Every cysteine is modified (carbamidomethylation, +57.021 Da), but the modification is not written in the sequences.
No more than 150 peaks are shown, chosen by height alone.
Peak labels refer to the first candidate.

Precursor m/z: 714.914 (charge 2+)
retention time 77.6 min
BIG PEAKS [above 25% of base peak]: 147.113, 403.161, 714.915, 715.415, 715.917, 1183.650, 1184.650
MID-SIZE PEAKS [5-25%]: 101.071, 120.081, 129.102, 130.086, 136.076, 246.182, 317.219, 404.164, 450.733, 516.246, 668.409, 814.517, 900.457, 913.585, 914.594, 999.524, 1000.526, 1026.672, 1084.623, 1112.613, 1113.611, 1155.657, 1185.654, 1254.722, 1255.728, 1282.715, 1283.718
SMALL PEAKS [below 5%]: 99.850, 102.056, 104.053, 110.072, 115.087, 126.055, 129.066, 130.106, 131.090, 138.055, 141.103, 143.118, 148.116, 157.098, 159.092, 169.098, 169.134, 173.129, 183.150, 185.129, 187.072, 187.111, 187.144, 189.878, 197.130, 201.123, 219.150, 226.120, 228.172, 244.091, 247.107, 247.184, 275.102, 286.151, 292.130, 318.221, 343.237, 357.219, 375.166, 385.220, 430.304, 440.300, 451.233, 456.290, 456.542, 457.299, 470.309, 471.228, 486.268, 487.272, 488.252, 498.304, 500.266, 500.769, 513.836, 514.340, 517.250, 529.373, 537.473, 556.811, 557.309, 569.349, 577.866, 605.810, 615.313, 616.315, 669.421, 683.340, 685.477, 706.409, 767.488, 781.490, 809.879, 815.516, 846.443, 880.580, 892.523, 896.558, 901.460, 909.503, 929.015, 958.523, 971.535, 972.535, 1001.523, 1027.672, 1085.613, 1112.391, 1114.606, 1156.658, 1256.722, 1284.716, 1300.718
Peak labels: 147.11 [y1 +K], 246.18 [y2 +V], 317.22 [y3 +A], 430.30 [y4 +I], 529.37 [y5 +V], 685.48 [y6 +R], 343.24 [y6++], 814.52 [y7 +E], 913.59 [y8 +V], 457.30 [y8++], 1026.67 [y9 +I], 513.84 [y9++], 577.87 [y10++ +Q], 275.10 [b2 +(pyro)-QY], 403.16 [b3 +Q], 516.25 [b4 +I], 615.31 [b5 +V], 900.46 [b7 +ER], 450.73 [b7++], 999.52 [b8 +V], 500.27 [b8++], 1112.61 [b9 +I], 556.81 [b9++], 1183.65 [b10 +A], 1282.72 [b11 +V], 129.10 [y1-H2O], 130.09 [y1-NH3], 228.17 [y2-H2O], 896.56 [y8-NH3], 569.35 [y10-NH3++], 247.11 [a2], 375.17 [a3], 488.25 [a4], 971.54 [a8], 1084.62 [a9], 1155.66 [a10], 1254.72 [a11], 706.41 [precursor-NH3++], 714.92 [precursor++], 185.13 [internal IA], 286.15 [internal ER], 292.13 [internal YQ], 385.22 [internal VER], 440.30 [internal RVIA], 498.30 [internal IVER], 101.07 [imm(Q)], 102.06 [imm(E)], 136.08 [imm(Y)], 130.11 [y1-H2O M+1], 131.09 [y1-NH3 M+1], 148.12 [y1 M+1], 247.18 [y2 M+1], 318.22 [y3 M+1], 404.16 [b3 M+1], 451.23 [b7++ M+1], 500.77 [b8++ M+1], 514.34 [y9++ M+1], 517.25 [b4 M+1], 557.31 [b9++ M+1], 616.32 [b5 M+1], 715.42 [precursor++ M+1], 715.92 [precursor++ M+2], 815.52 [y7 M+1], 901.46 [b7 M+1], 914.59 [y8 M+1], 972.54 [a8 M+1], 1000.53 [b8 M+1], 1001.52 [b8 M+2], 1027.67 [y9 M+1], 1113.61 [b9 M+1], 1114.61 [b9 M+2], 1156.66 [a10 M+1], 1184.65 [b10 M+1], 1185.65 [b10 M+2], 1255.73 [a11 M+1], 1256.72 [a11 M+2], 1283.72 [b11 M+1], 1284.72 [b11 M+2]
Matches:
  (pyro)-QYQIVERVIAVK (secure)
Modifications: cyclisation to pyroglutamate on the N-terminus
Elemental formula: C66H109N17O18
Matched intensity: 92%
From protein: Chromodomain-helicase-DNA-binding protein 2 (CHD2, O14647)
Position in protein: 376-387
Protein's organism: Homo sapiens
Residues the ladder does not order: Q1-Y2

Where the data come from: Sample species: Homo sapiens. The sample: strain: U2OS; treatment: hydroxyurea; time: 2 h; extract: His10-SUMO-2 conjugate purification (denaturing). Digestion: trypsin. Fragmentation used: HCD.